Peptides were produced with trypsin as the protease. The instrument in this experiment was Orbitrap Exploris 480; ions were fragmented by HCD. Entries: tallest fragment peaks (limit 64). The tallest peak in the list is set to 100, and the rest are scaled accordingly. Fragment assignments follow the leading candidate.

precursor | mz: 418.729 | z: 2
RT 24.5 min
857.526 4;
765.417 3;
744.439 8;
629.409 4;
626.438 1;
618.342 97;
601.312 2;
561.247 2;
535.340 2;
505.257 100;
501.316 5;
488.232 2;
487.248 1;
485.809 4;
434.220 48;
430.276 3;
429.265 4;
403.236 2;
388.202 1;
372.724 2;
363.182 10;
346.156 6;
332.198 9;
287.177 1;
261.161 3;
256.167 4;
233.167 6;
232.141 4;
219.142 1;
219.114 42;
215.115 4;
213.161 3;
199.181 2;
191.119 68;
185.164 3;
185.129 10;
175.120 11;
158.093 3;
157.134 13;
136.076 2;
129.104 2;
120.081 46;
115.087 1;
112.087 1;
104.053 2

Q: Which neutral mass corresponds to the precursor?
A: It comes to 835.443 Da, via (m/z − 1.00728) × 2.

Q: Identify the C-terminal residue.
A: R, arginine.

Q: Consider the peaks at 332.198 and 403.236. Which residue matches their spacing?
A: The spacing comes out at 71.038. That corresponds to alanine (A), residue mass 71.037.

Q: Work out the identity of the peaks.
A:
- 104.053: immonium M
- 112.087: immonium R-NH3
- 120.081: immonium F
- 157.134: LA-CO internal
- 158.093: y1-NH3
- 175.120: y1
- 185.129: LA internal
- 191.119: a2
- 215.115: y2-NH3
- 219.114: b2
- 232.141: y2
- 233.167: FL-CO internal
- 256.167: LAA internal
- 261.161: FL internal
- 332.198: b3
- 346.156: y3-NH3
- 363.182: y3
- 403.236: b4
- 434.220: y4
- 488.232: y5-NH3
- 505.257: y5
- 601.312: y6-NH3
- 618.342: y6
- 765.417: y7

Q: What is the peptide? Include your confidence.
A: AFLAAMGR
Posterior probability: 0.99

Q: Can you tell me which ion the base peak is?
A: The m/z 505.257 peak is y5, meaning the last 5 residues (AAMGR), charge 1+.

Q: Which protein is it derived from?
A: Aconitate hydratase A (DVU_1064, Q72D65, Nitratidesulfovibrio vulgaris), residues 232 to 239.

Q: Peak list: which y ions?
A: y1, y2, y3, y4, y5, y6 and y7.

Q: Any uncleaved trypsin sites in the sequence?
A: No missed sites.